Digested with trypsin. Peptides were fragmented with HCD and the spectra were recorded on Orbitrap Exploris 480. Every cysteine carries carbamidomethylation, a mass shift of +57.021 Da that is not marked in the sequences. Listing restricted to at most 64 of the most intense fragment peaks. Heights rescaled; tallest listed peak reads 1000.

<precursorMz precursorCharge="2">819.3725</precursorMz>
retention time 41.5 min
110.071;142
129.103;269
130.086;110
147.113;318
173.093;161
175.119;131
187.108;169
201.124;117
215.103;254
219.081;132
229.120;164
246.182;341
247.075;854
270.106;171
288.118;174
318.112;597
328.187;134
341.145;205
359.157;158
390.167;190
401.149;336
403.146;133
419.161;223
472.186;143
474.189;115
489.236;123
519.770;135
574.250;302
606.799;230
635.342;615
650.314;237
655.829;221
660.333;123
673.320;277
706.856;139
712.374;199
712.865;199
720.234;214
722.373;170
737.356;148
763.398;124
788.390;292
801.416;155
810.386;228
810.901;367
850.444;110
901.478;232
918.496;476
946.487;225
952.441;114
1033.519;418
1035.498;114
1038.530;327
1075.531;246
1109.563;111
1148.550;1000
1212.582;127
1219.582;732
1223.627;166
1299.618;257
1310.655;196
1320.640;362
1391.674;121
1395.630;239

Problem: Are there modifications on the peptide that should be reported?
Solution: Yes, it is modified: deamidation on N6.

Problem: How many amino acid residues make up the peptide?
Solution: Residue count: 15.

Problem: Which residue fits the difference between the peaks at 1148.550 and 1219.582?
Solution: Here the gap is 71.032, a match for alanine (A) with its residue mass of 71.037.

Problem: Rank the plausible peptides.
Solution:
- MDATAN(+0.98)DVPSPYEVK: near certain, 99%

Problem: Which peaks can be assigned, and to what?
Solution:
129.103  y1-H2O
130.086  y1-NH3
147.113  y1
173.093  AT internal
187.108  DV-CO internal
201.124  EV-CO internal
215.103  DV internal
219.081  a2
229.120  EV internal
246.182  y2
247.075  b2
288.118  DAT internal
318.112  b3
359.157  DATA internal
390.167  PYE internal
401.149  b4-H2O
403.146  TAN(+0.98)D internal
419.161  b4
472.186  b5-H2O
489.236  PYEV internal
574.250  PSPYE internal
635.342  y5
673.320  PSPYEV internal
722.373  y6
801.416  y7-H2O
918.496  y8
1033.519  y9
1148.550  y10
1219.582  y11
1320.640  y12
1391.674  y13

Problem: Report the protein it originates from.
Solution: Protein disulfide-isomerase A3 (Pdia3, P27773), residues 434 to 448.

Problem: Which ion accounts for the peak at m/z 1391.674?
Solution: The peak at m/z 1391.674 belongs to y13, i.e. the last 13 residues (ATANDVPSPYEVK), charge 1+.